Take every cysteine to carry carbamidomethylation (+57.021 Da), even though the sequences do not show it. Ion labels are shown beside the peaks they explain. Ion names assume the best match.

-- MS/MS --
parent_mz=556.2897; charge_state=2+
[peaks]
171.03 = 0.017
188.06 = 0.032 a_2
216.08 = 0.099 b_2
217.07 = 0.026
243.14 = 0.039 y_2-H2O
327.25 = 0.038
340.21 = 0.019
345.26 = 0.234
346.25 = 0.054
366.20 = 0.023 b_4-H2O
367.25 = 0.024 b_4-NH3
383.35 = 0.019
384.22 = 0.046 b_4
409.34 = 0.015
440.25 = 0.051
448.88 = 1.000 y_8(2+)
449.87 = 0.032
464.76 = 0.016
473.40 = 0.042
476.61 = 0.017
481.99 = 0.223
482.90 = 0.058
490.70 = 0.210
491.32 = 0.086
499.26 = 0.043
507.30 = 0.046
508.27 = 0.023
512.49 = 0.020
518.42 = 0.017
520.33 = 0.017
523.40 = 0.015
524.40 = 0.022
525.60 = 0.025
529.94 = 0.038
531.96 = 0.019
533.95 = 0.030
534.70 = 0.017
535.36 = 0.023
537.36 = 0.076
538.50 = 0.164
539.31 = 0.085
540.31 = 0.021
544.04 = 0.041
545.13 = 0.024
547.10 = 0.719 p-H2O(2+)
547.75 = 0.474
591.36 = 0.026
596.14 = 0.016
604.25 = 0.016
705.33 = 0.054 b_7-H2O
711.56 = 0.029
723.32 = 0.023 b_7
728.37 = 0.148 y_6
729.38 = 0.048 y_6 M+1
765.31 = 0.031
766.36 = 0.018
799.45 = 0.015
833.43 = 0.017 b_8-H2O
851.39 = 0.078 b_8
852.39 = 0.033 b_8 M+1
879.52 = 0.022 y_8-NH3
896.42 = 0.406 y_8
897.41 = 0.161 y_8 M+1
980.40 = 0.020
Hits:
#1 NTPAPNKQEL | very strong
Mods: none
Calculated mass: 1110.5669 Da
Intensity explained: 54%
Bonds covered: 4 of 9
Residues the ladder does not order: N1-T2, P3-A4, P5-K7, E9-L10

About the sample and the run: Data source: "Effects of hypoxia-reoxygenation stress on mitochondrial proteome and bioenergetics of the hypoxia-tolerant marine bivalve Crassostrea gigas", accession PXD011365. Taxonomy: Magallana gigas. Conditions of this sample: material: gill mitochondria; extract: phosphoprotein-enriched mitochondrial proteins. Enzyme used for proteolysis: trypsin. Fragment masses are of low resolution, good to about 0.5 m/z.